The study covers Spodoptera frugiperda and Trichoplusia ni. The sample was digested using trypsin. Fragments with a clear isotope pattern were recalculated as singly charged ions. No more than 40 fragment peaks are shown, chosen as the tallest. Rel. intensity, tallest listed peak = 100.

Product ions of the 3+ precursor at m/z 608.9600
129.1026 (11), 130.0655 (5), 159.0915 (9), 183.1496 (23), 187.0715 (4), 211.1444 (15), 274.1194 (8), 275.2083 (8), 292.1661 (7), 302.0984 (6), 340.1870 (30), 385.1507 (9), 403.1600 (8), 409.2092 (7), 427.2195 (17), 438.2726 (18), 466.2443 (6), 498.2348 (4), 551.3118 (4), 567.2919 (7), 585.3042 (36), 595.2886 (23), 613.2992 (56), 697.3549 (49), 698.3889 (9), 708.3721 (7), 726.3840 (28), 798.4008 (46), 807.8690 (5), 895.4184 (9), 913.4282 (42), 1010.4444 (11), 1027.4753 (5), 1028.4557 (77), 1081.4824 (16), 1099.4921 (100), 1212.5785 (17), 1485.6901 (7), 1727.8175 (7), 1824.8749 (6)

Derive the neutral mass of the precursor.
1823.858 Da [(m/z − 1.00728) × 3].

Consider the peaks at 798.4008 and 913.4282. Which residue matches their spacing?
Observed difference: 115.0274. Matching residue: aspartate (D). Residue mass: 115.0269.

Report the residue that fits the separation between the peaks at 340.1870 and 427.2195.
Difference 87.0325, in line with serine (S) (residue mass 87.0320).

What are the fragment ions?
275.21 y_2 +KK, 438.27 y_3 +Y, 697.35 y_6 +SGD, 798.40 y_7 +T, 913.43 y_8 +D, 1028.46 y_9 +D, 1099.49 y_10 +A, 1212.58 y_11 +I, 1485.69 y_13 +SW, 807.87 y_14++ +E, 1727.82 y_15 +L, 211.14 b_2 +PL, 340.19 b_3 +E, 427.22 b_4 +S, 613.30 b_5 +W, 726.38 b_6 +I, 1027.48 b_9 +ADD, 129.10 y_1-H2O, 895.42 y_8-H2O, 1010.44 y_9-H2O, 1081.48 y_10-H2O, 409.21 b_4-H2O, 595.29 b_5-H2O, 708.37 b_6-H2O, 183.15 a_2, 585.30 a_5, 698.39 a_6, 1824.87 p, 187.07 internal-AD, 274.12 internal-SW, 292.17 internal-YK, 302.10 internal-ADD, 385.15 internal-ESW-H2O, 403.16 internal-ESW, 159.09 W immonium

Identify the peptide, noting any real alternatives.
  PLESWIADDTSGDYKK	99%

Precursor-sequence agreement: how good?
Theory gives m/z 608.9599; the error is then +0.2 ppm.

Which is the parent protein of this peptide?
Annexin (LOC118278138, A0A2H1W664, Spodoptera frugiperda), residues 301 to 316 (shared; other genes: 1).